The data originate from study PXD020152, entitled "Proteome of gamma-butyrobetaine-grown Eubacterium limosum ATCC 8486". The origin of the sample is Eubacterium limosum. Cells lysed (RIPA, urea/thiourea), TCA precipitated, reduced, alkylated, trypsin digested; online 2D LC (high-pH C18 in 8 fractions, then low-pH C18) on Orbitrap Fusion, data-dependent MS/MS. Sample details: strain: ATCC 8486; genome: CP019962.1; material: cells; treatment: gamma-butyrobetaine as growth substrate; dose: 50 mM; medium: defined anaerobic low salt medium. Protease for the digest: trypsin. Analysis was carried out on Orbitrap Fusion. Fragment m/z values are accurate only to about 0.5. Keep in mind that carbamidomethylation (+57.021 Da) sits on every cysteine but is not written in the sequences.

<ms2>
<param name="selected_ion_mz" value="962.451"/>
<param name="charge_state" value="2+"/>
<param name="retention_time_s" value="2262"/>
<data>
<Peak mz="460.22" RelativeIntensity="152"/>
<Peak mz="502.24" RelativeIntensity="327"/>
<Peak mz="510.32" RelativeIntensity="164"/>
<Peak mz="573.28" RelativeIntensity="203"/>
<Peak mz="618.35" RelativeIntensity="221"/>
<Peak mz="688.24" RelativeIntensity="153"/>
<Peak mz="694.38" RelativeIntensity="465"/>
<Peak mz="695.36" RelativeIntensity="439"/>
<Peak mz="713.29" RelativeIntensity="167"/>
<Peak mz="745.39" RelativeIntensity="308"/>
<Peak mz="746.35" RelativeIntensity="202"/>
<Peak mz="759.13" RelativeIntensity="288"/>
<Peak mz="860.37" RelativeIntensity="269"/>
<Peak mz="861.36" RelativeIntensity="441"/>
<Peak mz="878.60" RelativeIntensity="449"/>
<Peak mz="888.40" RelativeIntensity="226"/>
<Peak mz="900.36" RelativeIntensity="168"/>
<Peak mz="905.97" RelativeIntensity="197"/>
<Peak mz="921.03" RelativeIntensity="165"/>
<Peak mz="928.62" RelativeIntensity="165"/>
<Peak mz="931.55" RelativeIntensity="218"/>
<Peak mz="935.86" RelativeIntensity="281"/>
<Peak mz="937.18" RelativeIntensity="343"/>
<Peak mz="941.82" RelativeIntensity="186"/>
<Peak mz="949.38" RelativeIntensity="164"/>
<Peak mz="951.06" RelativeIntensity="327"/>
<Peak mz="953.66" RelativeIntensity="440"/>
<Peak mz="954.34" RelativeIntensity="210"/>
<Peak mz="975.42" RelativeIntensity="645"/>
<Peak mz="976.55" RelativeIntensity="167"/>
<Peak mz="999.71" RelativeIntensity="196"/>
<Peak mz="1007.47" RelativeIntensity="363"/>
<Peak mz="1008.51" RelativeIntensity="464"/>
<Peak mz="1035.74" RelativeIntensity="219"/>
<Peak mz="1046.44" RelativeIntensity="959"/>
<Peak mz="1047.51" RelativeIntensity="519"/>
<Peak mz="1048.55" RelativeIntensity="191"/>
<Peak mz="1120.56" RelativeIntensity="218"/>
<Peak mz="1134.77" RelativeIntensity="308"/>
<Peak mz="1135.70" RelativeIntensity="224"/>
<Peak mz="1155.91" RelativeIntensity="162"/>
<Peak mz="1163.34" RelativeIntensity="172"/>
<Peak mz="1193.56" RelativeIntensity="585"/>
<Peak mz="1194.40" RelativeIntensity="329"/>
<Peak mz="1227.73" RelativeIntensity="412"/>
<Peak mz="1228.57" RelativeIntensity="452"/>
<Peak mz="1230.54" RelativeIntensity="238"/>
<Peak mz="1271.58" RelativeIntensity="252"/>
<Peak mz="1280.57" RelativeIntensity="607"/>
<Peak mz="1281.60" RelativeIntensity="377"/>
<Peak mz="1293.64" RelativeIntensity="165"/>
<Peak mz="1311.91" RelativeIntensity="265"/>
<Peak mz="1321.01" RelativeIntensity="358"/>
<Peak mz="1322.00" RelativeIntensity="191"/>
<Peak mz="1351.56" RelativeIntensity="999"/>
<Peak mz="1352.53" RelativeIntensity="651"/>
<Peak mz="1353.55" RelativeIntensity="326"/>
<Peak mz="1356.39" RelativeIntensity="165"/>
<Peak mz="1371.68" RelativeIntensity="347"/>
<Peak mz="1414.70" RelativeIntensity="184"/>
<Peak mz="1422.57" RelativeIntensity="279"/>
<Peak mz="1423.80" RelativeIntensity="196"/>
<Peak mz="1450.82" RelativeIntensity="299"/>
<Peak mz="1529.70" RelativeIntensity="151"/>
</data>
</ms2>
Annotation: 502.24 (y4); 688.24 (y5 +W); 745.39 (y6 +G); 860.37 (y7 +D); 975.42 (y8 +D); 1046.44 (y9 +A); 1193.56 (y10 +F); 1280.57 (y11 +S); 1351.56 (y12 +A); 905.97 (y16²⁺); 573.28 (b5); 949.38 (b9); 1422.57 (b13); 713.29 (b7-H2O); 861.36 (b8-NH3); 953.66 (precursor-H2O²⁺); 976.55 (y8 13C); 1047.51 (y9 13C); 1194.40 (y10 13C); 1281.60 (y11 13C); 1352.53 (y12 13C)
Ranking:
- INDMVASFADDGWDIVR (prob. 0.99)
Modifications: none
Chemical formula: C84H126N22O28S
Theoretical neutral mass: 1922.8833 Da
Share of listed intensity explained: 44%
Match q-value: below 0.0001
Measured neutral mass: 1922.887 Da
Residues the ladder does not order: N2-V5, D14-R17